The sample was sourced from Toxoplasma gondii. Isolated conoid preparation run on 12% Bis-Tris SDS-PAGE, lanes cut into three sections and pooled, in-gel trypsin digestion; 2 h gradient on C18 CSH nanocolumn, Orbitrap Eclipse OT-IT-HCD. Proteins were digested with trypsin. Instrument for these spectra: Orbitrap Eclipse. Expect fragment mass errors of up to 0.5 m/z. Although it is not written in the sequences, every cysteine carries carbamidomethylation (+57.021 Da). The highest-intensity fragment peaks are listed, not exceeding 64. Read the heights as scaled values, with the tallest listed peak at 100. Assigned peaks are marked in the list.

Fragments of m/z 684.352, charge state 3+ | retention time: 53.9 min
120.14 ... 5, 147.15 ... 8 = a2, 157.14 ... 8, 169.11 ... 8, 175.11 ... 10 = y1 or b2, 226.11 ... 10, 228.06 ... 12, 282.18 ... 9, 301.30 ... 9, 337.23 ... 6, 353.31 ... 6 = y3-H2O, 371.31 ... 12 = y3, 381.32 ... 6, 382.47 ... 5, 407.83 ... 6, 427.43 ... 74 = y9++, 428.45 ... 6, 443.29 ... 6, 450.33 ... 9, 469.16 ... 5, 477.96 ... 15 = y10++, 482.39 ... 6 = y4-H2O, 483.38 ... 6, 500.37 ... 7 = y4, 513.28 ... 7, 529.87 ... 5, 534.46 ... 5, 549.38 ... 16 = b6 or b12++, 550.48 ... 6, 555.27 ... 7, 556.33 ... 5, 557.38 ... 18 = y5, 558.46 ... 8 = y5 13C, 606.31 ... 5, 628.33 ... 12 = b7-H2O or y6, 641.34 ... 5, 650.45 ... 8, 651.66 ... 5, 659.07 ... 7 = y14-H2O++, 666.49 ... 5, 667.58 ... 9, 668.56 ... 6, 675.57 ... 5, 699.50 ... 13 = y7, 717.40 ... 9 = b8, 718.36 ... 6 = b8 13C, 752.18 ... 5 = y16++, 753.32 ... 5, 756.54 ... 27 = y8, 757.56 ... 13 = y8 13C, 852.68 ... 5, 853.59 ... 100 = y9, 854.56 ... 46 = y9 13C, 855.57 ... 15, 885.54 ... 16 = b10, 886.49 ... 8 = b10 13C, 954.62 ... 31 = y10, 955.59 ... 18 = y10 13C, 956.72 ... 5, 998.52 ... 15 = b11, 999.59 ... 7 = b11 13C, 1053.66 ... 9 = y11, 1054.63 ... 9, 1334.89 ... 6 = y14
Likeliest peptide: SSASSEPAPALVTPGAAGEPVR [99%]
Modified residues: none
Formula: C87H143N25O32
Monoisotopic mass: 2050.0331 Da
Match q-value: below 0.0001
Protein match: MIR domain-containing protein (TGME49_228630, S8GFY7)
Protein positions: 163-184
Measured neutral mass: 2050.034 Da